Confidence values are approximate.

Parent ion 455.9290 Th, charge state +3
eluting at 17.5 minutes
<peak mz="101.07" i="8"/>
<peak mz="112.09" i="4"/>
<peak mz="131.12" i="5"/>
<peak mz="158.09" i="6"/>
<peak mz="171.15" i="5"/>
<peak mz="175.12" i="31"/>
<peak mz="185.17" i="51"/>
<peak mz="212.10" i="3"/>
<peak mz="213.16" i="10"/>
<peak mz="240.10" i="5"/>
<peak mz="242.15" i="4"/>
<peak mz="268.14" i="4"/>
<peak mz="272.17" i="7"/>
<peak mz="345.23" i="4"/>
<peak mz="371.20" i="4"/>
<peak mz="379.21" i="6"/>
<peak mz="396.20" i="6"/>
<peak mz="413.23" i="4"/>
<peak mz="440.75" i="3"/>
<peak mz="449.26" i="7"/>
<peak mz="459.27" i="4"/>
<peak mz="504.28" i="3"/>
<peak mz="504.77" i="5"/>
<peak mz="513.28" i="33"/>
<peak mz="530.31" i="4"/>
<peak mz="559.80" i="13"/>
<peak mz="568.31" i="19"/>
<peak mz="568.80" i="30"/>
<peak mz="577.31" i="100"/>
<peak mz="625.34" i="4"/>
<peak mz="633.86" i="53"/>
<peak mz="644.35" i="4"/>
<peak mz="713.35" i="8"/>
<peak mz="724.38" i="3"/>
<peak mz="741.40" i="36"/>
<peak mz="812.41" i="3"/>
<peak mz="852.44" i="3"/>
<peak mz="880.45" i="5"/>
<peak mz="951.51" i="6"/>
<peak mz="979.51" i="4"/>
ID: VLQQRPNANAVR, probability 0.99
Modified residues: none
Molecular formula: C57H100N22O17
Matched intensity: 80%
Cleavages seen: 10 of 11
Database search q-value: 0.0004
Protein match: Histone deacetylase 4 (HDAC4, P56524)
Position in protein: 1004-1015
Precursor neutral mass: 1364.765 Da
Order not shown by the fragments: A10-V11
Identified fragments:
<peak mz="101.07" i="8"/> = Q immonium
<peak mz="112.09" i="4"/> = R-NH3 immonium
<peak mz="131.12" i="5"/> = n/a
<peak mz="158.09" i="6"/> = y1-NH3
<peak mz="171.15" i="5"/> = n/a
<peak mz="175.12" i="31"/> = y1
<peak mz="185.17" i="51"/> = a2
<peak mz="212.10" i="3"/> = int PN
<peak mz="213.16" i="10"/> = b2
<peak mz="240.10" i="5"/> = n/a
<peak mz="242.15" i="4"/> = int LQ
<peak mz="268.14" i="4"/> = n/a
<peak mz="272.17" i="7"/> = n/a
<peak mz="345.23" i="4"/> = y3
<peak mz="371.20" i="4"/> = y7^2
<peak mz="379.21" i="6"/> = n/a
<peak mz="396.20" i="6"/> = n/a
<peak mz="413.23" i="4"/> = int QQR
<peak mz="440.75" i="3"/> = y8-NH3^2
<peak mz="449.26" i="7"/> = y8^2
<peak mz="459.27" i="4"/> = y4
<peak mz="504.28" i="3"/> = n/a
<peak mz="504.77" i="5"/> = y9-NH3^2
<peak mz="513.28" i="33"/> = y9^2
<peak mz="530.31" i="4"/> = y5
<peak mz="559.80" i="13"/> = n/a
<peak mz="568.31" i="19"/> = n/a
<peak mz="568.80" i="30"/> = y10-NH3^2
<peak mz="577.31" i="100"/> = y10^2
<peak mz="625.34" i="4"/> = y11-NH3^2
<peak mz="633.86" i="53"/> = y11^2
<peak mz="644.35" i="4"/> = y6
<peak mz="713.35" i="8"/> = n/a
<peak mz="724.38" i="3"/> = y7-NH3
<peak mz="741.40" i="36"/> = y7
<peak mz="812.41" i="3"/> = n/a
<peak mz="852.44" i="3"/> = n/a
<peak mz="880.45" i="5"/> = n/a
<peak mz="951.51" i="6"/> = n/a
<peak mz="979.51" i="4"/> = n/a

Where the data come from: The sample material stems from Homo sapiens. Recorded for this sample: strain: SK-LMS-1; material: cell lysate; genotype: HDAC4-GFP expression; treatment: HDAC4-GFP pull-down (GFP-Trap beads); extract: immunoprecipitate, in-gel trypsin digest; method: nano LC-MS/MS, Top20 data-dependent acquisition. Proteolysis: trypsin. Fragmentation: HCD.